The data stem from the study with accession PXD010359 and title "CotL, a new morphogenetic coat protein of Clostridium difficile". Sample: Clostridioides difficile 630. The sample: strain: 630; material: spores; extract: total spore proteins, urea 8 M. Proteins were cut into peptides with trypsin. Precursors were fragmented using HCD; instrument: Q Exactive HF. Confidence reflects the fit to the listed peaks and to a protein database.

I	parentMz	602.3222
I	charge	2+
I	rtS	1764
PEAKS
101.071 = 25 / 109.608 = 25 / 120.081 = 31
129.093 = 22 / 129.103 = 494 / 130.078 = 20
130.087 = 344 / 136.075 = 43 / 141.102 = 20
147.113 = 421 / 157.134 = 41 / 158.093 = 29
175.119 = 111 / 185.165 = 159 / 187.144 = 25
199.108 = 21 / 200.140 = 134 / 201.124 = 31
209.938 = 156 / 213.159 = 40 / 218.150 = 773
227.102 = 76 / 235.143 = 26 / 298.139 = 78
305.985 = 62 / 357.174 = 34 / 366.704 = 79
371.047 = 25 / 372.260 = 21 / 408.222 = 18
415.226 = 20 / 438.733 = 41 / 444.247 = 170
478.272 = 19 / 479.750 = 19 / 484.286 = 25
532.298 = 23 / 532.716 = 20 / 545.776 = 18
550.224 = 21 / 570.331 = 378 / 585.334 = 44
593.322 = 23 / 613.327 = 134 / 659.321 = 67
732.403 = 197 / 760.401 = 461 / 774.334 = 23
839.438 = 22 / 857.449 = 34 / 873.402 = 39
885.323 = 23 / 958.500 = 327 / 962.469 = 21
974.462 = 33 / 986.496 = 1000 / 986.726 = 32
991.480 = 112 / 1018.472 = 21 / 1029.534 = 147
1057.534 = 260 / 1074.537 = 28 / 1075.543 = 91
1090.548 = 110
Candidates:
1. IVDREFPEAK | almost certain, 99%
Theoretical neutral mass: 1202.6295 Da | Bond coverage: 9 of 9 | Measured neutral mass: 1202.630 Da | Order not shown by the fragments: none
Interpreted peaks: 986.496 = b8 | 218.150 = y2 | 129.103 = y1-18 | 760.401 = b6 | 147.113 = y1 | 130.087 = y1-17 | 958.500 = a8 | 1057.534 = b9 | 732.403 = a6 | 444.247 = y4 | 185.165 = a2 | 1029.534 = a9 | 613.327 = b5 | 200.140 = y2-18 | 991.480 = y8 | 1090.548 = y9 | 298.139 = int(PEA) | 227.102 = int(PE) | 585.334 = a5 | 438.733 = y7^2 | 213.159 = b2 | 857.449 = b7 | 974.462 = y8-17 | 201.124 = y2-17 | 120.081 = Imm-F | 484.286 = b4 | 593.322 = p-18^2 | 839.438 = b7-18 | 199.108 = int(PE-28) | 545.776 = y9^2